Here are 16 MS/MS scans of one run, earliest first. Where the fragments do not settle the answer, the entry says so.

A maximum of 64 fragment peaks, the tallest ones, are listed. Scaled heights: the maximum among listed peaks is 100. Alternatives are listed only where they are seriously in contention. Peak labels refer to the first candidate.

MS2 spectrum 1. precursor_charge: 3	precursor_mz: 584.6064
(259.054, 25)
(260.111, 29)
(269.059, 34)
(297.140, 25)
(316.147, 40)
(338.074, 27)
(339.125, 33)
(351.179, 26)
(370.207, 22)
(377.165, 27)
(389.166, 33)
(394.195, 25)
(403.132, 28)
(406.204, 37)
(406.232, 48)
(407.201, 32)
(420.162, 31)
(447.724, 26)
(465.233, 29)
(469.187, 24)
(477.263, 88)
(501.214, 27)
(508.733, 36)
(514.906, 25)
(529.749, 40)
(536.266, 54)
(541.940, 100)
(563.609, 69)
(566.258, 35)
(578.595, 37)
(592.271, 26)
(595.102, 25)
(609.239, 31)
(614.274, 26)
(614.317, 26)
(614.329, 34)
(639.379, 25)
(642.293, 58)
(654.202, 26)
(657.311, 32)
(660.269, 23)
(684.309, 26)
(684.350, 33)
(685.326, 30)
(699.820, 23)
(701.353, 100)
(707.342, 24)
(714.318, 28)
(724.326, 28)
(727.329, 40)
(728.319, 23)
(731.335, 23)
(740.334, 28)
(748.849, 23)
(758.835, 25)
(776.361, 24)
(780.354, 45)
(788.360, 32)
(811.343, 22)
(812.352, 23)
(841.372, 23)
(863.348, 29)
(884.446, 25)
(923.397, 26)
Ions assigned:
  406.23 y4
  477.26 y5 +A
  614.33 y6 +H
  701.35 y7 +S
  351.18 y7^2
  812.35 y16^2
  923.40 b9
  406.20 y8-H2O^2
  780.35 y16-CH4SO^2
  731.34 b7-CH4SO
  389.17 b7-H2O^2
  788.36 b8-CH4SO
  758.84 b15-H2O^2
  578.60 parent-H2O^3
Sequence: KM[+15.9949]VGDM[+15.9949]TGAQSHASTAK
Confidence: probable
Competing matches: none

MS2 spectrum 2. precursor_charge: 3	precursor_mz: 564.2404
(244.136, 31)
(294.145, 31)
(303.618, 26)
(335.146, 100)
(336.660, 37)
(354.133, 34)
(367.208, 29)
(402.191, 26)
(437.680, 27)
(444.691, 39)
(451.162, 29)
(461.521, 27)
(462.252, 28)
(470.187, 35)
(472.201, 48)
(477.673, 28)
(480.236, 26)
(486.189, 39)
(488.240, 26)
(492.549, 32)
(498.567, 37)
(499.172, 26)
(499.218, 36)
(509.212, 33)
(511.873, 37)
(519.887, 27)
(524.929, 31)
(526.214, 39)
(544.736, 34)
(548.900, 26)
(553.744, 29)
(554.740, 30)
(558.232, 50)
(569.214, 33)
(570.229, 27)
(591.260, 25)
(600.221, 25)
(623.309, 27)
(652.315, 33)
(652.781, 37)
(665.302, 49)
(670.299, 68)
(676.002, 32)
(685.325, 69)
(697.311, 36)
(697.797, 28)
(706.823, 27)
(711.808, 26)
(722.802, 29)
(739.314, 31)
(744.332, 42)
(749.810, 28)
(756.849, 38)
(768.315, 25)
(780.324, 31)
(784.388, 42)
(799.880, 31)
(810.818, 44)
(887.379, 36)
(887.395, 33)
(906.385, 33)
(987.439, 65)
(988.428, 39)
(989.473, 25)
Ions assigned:
  335.15 y2 +C[+57.0215]R
  472.20 y3 +H
  685.33 y5 +VN
  987.44 y8 +TNS
  591.26 y10^2 +GH
  569.21 y4-NH3
  553.74 y9-H2O^2
  780.32 y13-NH3^2
  544.74 b10-NH3^2
  749.81 b13-H2O^2
  558.23 parent-H2O^3
Sequence: NTM[+15.9949]FGHTNSVNHC[+57.0215]R
Confidence: probable
Competing matches: none

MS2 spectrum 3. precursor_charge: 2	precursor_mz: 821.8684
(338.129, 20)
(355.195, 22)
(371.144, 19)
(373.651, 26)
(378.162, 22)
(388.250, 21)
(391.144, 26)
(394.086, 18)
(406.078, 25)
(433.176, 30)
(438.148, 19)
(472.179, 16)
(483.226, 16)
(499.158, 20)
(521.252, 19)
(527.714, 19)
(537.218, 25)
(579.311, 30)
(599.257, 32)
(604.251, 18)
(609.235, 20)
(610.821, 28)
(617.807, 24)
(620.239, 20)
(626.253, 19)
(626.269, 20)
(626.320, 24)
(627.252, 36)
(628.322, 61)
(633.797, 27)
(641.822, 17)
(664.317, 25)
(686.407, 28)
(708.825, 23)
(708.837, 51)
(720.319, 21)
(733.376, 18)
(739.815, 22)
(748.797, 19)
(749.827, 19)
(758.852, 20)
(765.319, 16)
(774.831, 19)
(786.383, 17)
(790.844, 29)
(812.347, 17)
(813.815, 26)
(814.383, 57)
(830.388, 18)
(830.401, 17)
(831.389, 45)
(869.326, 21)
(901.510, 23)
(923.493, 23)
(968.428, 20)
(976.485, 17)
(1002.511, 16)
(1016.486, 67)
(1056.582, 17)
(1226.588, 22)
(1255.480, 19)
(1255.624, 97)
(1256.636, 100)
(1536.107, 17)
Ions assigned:
  388.25 y3 +LQK
  733.38 y6 +TED
  1016.49 y9 +PDA
  765.32 y13^2
  627.25 b5
  1255.48 b11
  786.38 y7-H2O
  472.18 b4-H2O
  609.24 b5-H2O
  739.82 b13-H2O^2
  599.26 a5
Sequence: LC[+57.0215]ESHPDATEDLQK
Confidence: probable
Competing matches: none

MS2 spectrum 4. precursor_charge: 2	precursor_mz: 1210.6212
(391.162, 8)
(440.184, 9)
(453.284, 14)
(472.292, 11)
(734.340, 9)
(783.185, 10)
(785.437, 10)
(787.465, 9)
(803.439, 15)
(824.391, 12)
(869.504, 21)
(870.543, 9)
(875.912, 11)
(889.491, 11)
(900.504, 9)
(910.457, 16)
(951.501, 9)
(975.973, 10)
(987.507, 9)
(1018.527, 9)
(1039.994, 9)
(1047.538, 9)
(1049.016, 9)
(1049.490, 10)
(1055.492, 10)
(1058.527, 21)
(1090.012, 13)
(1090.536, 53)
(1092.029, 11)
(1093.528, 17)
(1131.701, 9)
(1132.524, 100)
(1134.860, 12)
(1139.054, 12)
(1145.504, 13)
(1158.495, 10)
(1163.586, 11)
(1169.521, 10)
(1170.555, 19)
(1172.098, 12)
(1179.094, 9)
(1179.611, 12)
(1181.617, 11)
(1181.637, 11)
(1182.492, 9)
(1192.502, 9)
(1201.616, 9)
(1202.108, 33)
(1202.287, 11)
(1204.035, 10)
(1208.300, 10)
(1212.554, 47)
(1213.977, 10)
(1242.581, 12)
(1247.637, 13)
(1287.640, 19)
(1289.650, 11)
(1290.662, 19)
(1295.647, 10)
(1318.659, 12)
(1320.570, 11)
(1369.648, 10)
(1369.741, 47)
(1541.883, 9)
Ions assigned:
  900.50 y7
  1090.01 y18^2
  951.50 b8
  1179.61 b10 +EV
  453.28 y4-H2O
  1201.62 parent-H2O^2
  1202.11 parent-NH3^2
Sequence: IKPHLM[+15.9949]SQEVPEDWDKQPVK
Confidence: possible
Competing matches: FLIRARDNSGSYALC[+57.0215]LLHEGK, unlikely

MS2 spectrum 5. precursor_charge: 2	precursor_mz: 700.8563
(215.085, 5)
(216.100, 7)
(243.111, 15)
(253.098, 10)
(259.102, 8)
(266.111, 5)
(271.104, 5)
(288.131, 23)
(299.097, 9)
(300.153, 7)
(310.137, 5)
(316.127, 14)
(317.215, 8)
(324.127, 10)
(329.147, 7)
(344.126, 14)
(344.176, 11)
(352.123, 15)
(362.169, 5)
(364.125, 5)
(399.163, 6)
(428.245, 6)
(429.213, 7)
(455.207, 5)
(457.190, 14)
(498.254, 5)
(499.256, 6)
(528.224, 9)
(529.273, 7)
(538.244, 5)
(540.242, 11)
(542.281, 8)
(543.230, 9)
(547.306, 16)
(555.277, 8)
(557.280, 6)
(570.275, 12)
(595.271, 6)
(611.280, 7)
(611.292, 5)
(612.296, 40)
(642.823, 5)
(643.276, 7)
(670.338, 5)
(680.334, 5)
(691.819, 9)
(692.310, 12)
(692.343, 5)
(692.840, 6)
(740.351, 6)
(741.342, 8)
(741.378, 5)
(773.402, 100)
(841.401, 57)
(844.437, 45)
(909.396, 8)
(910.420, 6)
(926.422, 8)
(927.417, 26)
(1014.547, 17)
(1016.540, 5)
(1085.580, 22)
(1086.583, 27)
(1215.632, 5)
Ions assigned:
  317.22 y3 +LGK
  547.31 y5 +TE
  773.40 y7 +PE
  844.44 y8 +A
  1014.55 y10 +GL
  1085.58 y11 +A
  316.13 b2 +WE
  428.25 y4-H2O
  499.26 y10-NH3^2
  288.13 a2
  692.34 parent-NH3^2
  300.15 internal ELG
  457.19 internal PETE
  570.28 internal PETEL
  692.84 parent-NH3^2 13C
  1086.58 y11 13C
Sequence: WEAGLAPETELGK
Confidence: confident
Competing matches: none

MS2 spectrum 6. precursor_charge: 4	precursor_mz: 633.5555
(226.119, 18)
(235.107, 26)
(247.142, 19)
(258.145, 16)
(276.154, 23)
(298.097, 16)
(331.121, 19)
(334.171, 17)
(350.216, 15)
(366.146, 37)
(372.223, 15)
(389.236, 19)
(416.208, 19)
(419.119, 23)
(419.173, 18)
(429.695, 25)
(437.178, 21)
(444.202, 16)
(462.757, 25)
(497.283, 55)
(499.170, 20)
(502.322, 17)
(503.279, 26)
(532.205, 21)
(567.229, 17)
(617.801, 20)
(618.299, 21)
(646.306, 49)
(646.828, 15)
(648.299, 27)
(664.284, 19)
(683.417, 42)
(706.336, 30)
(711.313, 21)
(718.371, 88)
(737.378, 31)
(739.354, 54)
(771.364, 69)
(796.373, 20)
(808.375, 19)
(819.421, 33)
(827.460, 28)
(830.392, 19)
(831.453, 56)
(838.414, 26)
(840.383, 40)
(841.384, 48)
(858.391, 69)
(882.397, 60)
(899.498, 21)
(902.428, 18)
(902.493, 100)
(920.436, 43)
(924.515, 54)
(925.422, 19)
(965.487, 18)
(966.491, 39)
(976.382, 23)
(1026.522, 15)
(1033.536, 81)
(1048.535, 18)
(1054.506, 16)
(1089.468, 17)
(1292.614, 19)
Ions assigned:
  276.15 y2 +EK
  389.24 y3 +L
  502.32 y4 +L
  920.44 y7 +C[+57.0215]EE
  1048.54 y8 +K
  617.80 y10^2 +AD
  646.31 y11^2 +G
  739.35 y12^2 +W
  247.14 b2 +FV
  497.28 b4 +IH
  771.36 b6 +C[+57.0215]N
  858.39 b7 +S
  429.70 b7^2
  1054.51 b9 +PV
  258.15 y2-H2O
  902.43 y7-H2O
  840.38 b7-H2O
  830.39 a7
  350.22 internal VIH
  419.12 internal C[+57.0215]EE
  499.17 internal HC[+57.0215]NS
  532.21 internal C[+57.0215]EEL
  618.30 y10^2 13C
Sequence: FVIHC[+57.0215]NSPVWGADKC[+57.0215]EELLEK
Confidence: confident
Competing matches: none

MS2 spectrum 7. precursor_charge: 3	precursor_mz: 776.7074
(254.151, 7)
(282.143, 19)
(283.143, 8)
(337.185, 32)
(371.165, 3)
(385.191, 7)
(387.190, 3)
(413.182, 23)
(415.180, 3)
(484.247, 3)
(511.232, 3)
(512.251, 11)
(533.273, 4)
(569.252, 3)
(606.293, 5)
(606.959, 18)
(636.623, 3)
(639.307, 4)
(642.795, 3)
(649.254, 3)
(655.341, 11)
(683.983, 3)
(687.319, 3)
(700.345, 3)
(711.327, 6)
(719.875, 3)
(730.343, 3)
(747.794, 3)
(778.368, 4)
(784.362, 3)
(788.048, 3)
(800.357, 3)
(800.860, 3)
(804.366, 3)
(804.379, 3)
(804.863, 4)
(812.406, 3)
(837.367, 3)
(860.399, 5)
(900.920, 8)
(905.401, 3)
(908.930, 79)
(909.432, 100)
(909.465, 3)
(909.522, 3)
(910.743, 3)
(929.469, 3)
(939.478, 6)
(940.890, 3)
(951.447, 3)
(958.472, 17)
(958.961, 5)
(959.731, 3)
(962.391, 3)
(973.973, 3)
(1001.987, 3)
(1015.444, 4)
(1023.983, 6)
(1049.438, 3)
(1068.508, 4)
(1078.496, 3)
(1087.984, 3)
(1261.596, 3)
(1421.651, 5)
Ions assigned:
  655.34 y6
  939.48 y8 +HF
  1068.51 y9 +E
  642.80 y11^2 +SE
  1421.65 y12 +H
  711.33 y12^2
  860.40 y15^2 +LGQ
  908.93 y16^2 +P
  958.47 y17^2 +V
  1023.98 y18^2 +M
  282.14 b3 +[-17.0265]-QAV
  413.18 b4 +M
  512.25 b5 +V
  254.15 a3
  385.19 a4
  511.23 internal EHFP
  909.43 y16^2 13C
Sequence: [-17.0265]-QAVMVPLGQHSEEHFPNPEAK
Confidence: probable
Competing matches: none

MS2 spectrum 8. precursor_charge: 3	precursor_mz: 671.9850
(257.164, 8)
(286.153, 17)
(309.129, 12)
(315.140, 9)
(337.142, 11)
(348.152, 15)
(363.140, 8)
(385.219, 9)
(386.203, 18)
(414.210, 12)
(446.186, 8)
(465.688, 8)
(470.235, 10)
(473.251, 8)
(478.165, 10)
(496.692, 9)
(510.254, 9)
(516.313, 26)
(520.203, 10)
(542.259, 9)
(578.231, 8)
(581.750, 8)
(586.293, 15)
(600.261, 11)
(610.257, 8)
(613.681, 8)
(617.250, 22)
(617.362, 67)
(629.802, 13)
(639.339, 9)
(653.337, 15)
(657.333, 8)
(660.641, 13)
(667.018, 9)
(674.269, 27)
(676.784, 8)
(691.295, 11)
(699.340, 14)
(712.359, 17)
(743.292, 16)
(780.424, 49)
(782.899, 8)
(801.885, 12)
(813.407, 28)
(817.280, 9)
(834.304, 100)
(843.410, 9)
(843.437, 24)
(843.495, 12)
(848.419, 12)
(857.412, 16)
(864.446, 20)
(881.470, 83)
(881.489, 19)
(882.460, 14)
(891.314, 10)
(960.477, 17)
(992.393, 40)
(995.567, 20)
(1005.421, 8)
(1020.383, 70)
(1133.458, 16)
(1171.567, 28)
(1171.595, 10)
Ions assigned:
  516.31 y4
  617.36 y5 +T
  780.42 y6 +Y
  881.47 y7 +T
  699.34 y11^2
  286.15 b2 +ER
  617.25 b5 +DSE
  309.13 b5^2
  674.27 b6 +G
  834.30 b7 +C[+57.0215]
  1020.38 b8 +W
  1133.46 b9 +I
  385.22 y3-H2O
  386.20 y3-NH3
  864.45 y7-NH3
  817.28 b7-NH3
  992.39 a8
Sequence: ERDSEGC[+57.0215]WITYTLQQK
Confidence: confident
Competing matches: none
Further peaks fit a co-eluting peptide: VWQLGSSSPNFTLEGHEK (3+), giving b3 414.21, y4 470.24, y6 712.36, y7 813.41, y8 960.48, y10 1171.57

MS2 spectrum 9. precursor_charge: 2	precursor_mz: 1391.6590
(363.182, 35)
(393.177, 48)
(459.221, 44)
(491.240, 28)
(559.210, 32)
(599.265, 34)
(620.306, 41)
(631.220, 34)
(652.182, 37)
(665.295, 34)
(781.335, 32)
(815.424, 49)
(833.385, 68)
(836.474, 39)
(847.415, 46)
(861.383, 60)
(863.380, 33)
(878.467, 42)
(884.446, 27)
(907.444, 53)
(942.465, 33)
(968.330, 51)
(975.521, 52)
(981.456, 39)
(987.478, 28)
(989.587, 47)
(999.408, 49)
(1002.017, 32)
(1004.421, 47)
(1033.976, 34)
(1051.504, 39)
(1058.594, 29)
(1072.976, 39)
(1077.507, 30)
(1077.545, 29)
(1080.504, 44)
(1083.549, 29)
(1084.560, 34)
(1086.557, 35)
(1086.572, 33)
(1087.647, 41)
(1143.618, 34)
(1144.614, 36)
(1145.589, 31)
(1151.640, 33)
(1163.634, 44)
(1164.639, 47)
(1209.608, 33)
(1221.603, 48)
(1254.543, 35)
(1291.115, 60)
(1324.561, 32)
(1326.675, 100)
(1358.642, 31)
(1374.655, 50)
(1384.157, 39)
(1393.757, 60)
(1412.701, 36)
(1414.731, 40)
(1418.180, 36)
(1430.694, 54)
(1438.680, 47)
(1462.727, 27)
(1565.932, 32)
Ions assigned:
  363.18 y3 +ESK
  491.24 y4 +Q
  975.52 y9
  1143.62 y11 +PA
  861.38 b8
  1002.02 y18-H2O^2
  631.22 b6-H2O
  833.39 a8
  1144.61 y11 13C
Sequence: GSNTC[+57.0215]ELVFEDC[+57.0215]KVPAANVLSQESK
Confidence: possible
Competing matches: M[+15.9949]AETLSGLGDASAAGAAAVSSAASETGTRR, unlikely

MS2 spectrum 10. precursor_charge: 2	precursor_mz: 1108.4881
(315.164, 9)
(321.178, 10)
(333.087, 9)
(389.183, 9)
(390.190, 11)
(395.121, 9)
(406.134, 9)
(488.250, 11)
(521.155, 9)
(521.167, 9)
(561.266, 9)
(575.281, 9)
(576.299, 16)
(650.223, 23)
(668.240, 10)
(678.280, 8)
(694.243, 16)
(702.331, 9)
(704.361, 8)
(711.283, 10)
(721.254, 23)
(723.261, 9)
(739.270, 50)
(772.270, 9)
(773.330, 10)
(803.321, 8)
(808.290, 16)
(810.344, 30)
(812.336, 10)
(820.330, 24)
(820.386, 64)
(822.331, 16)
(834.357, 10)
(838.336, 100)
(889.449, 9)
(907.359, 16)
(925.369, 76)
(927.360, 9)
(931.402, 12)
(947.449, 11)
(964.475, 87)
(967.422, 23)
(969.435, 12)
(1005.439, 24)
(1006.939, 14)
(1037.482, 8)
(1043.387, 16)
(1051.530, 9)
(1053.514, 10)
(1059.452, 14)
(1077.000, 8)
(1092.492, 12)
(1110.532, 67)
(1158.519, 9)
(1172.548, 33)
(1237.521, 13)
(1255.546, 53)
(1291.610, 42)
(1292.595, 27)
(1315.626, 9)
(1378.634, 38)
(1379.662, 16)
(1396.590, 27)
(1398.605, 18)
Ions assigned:
  576.30 y5
  820.39 y7 +PM[+15.9949]
  967.42 y8 +M[+15.9949]
  1291.61 y11 +PNL
  1378.63 y12 +S
  406.13 b4
  521.17 b5 +D
  668.24 b6 +F
  739.27 b7 +A
  838.34 b8 +V
  925.37 b9 +S
  1396.59 b13
  650.22 b6-H2O
  721.25 b7-H2O
  820.33 b8-H2O
  907.36 b9-H2O
  810.34 a8
  333.09 internal GC[+57.0215]D
Sequence: STGC[+57.0215]DFAVSPNLM[+15.9949]PM[+15.9949]QQIST
Confidence: probable
Competing matches: none

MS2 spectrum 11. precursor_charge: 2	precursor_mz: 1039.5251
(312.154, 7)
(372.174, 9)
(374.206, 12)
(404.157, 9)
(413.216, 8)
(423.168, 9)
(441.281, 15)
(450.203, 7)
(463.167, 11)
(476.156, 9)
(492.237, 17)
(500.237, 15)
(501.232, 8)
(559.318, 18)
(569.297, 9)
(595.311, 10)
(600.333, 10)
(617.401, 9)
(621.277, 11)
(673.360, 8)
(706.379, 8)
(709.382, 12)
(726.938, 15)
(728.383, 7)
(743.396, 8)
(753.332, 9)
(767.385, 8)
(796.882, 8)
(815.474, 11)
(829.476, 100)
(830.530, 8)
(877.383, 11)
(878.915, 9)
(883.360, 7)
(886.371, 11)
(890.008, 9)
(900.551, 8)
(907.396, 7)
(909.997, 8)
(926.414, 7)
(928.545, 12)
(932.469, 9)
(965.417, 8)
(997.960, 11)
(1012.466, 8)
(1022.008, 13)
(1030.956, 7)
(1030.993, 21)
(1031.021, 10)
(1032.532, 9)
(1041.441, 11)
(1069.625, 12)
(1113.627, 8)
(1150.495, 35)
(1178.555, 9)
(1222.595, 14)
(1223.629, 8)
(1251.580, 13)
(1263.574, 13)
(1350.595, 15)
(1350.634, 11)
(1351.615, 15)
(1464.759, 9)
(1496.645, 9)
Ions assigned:
  492.24 y4
  621.28 y5 +E
  965.42 y8 +NTE
  1150.50 y10 +GQ
  1263.57 y11 +I
  1350.60 y12 +S
  374.21 b3 +YPL
  815.47 b7
  928.55 b8 +I
  1113.63 b10 +GQ
  900.55 a8
  1031.02 parent-NH3^2
Sequence: YPLLLQSIGQNTEESTER
Confidence: probable
Competing matches: none

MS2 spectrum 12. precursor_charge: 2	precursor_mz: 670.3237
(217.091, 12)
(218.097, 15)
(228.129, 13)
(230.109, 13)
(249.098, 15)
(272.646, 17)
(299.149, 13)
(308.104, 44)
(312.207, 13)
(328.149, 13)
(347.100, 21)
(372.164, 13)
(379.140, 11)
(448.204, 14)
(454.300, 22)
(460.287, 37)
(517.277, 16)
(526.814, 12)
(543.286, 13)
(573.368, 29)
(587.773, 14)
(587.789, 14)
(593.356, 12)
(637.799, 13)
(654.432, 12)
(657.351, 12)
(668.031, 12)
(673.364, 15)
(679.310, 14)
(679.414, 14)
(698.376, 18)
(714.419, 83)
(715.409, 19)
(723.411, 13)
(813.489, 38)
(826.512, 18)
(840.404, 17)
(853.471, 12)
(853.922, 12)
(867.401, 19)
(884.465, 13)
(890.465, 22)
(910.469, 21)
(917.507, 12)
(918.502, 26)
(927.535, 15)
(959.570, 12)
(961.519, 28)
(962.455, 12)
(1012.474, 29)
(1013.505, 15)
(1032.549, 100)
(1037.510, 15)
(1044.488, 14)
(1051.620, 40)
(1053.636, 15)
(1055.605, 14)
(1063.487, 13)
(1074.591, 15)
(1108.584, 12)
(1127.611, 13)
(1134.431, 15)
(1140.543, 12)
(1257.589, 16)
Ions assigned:
  460.29 y4
  573.37 y5 +I
  961.52 y8 +DC[+57.0215]I
  1032.55 y9 +A
  308.10 b2 +FC[+57.0215]
  379.14 b3 +A
  587.79 y10-H2O^2
  347.10 internal C[+57.0215]AD
Sequence: FC[+57.0215]ADC[+57.0215]IITALR
Confidence: probable
Competing matches: none

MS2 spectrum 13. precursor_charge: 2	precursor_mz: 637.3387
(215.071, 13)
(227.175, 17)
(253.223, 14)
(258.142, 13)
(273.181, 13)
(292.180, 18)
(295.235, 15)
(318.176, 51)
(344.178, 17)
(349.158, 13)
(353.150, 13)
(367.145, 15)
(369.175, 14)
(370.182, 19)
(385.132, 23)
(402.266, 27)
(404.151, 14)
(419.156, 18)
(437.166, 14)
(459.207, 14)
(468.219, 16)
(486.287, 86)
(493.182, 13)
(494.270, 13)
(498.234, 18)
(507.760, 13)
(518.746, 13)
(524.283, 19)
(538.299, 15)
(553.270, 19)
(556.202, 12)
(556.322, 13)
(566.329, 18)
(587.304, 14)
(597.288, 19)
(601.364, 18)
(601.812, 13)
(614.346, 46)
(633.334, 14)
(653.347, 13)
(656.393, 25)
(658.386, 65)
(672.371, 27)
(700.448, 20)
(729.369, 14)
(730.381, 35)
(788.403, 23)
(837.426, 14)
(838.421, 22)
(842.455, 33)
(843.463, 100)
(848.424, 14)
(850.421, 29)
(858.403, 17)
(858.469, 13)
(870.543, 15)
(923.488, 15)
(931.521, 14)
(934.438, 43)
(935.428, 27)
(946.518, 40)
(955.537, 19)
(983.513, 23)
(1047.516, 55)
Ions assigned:
  486.29 y4
  672.37 y5 +W
  934.44 y7 +M[+15.9949]D
  1047.52 y8 +L
  227.18 b2 +LL
  788.40 b6
  459.21 y7-NH3^2
  983.51 y8-CH4SO
Sequence: LLLM[+15.9949]DWPELK
Confidence: probable
Competing matches: none

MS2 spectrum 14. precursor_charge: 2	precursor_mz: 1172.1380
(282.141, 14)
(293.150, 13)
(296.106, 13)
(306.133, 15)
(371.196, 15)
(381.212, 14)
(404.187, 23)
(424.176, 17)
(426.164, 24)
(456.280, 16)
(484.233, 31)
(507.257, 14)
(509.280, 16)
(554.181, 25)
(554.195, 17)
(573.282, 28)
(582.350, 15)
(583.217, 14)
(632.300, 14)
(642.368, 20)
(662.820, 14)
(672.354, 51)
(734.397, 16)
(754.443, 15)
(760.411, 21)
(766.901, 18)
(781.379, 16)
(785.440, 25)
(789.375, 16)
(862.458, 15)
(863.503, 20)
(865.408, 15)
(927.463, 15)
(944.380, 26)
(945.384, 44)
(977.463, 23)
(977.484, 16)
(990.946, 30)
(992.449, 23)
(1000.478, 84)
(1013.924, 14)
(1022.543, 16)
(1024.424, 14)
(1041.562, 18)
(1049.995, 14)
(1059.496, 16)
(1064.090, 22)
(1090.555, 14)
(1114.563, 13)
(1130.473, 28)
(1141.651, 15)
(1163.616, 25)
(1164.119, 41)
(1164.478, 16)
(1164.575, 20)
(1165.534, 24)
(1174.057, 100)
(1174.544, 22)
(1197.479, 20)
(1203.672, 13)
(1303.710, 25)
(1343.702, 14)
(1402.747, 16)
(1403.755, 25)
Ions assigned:
  734.40 y6
  862.46 y7 +Q
  977.48 y8 +D
  1090.56 y9 +L
  1064.09 y18^2
  573.28 b5
  672.35 b6 +V
  785.44 b7 +L
  1041.56 b9 +QQ
  1163.62 parent-NH3^2
  1164.12 parent-NH3^2 13C
Sequence: TDKVEVLQQVLLDQQVQFGR
Confidence: probable
Competing matches: none

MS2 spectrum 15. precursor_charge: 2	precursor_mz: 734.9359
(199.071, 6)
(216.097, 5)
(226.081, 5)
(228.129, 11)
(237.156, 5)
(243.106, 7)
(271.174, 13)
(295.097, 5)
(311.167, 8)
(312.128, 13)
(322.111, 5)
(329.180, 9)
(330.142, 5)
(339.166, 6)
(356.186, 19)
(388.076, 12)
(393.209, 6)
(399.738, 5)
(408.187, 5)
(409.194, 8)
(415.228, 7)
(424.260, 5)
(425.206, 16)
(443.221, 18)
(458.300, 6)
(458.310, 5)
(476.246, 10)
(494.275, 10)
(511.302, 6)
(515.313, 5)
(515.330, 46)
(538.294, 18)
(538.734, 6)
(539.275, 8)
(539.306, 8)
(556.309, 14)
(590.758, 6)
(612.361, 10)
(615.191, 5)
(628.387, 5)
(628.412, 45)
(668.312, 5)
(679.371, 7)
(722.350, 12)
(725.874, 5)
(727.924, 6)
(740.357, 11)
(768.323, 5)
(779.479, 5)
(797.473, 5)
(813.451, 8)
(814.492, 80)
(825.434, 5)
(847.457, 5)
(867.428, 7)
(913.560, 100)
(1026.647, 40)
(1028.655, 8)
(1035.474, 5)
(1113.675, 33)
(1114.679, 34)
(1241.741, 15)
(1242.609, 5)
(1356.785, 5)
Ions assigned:
  458.31 y4
  515.33 y5 +G
  628.41 y6 +I
  814.49 y7 +W
  913.56 y8 +V
  1026.65 y9 +I
  1113.68 y10 +S
  1241.74 y11 +Q
  443.22 b4
  556.31 b5 +I
  271.17 y2-NH3
  797.47 y7-NH3
  612.36 y11-H2O^2
  339.17 b3-NH3
  538.29 b5-H2O
  415.23 a4
  216.10 internal QS
  243.11 internal NQ
  312.13 internal NQS-H2O
  329.18 internal QSI
  330.14 internal NQS
  1114.68 y10 13C
Sequence: INQSIVWIGGILR
Confidence: confident
Competing matches: none

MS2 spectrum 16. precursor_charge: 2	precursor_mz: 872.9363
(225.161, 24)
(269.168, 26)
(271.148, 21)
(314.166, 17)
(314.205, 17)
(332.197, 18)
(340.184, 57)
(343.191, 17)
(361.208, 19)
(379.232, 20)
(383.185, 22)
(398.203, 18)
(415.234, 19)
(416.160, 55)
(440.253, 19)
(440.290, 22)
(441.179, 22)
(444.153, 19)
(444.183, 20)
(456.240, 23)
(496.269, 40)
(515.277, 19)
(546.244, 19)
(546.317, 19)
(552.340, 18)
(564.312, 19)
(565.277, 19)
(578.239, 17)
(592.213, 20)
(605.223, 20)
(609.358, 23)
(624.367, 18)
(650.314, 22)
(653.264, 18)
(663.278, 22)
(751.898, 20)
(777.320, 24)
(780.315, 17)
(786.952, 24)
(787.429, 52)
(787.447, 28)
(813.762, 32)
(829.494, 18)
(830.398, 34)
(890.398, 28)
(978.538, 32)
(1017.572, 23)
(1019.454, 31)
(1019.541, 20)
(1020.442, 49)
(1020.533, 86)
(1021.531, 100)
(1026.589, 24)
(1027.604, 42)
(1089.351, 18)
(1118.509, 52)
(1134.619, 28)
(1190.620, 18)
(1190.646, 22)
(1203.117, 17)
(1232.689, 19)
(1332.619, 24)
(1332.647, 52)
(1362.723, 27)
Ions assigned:
  777.32 y6
  890.40 y7 +L
  1019.45 y8 +E
  1118.51 y9 +V
  1332.65 y11 +TL
  314.17 b3 +EAI
  496.27 b5-H2O
  609.36 b6-H2O
Sequence: EAIVTLVELGDDWER
Confidence: probable
Competing matches: none

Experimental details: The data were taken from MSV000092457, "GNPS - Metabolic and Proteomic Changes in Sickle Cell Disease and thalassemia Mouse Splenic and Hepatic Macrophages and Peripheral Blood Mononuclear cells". Sampled organism(s): Mus musculus. Recorded for this sample: material: spleen macrophages; health: beta-thalassemia; genotype: Hbbth3/+ (heterozygous beta1/beta2 globin deletion). Proteins were proteolysed with trypsin. The measurements were made on timsTOF Pro 2.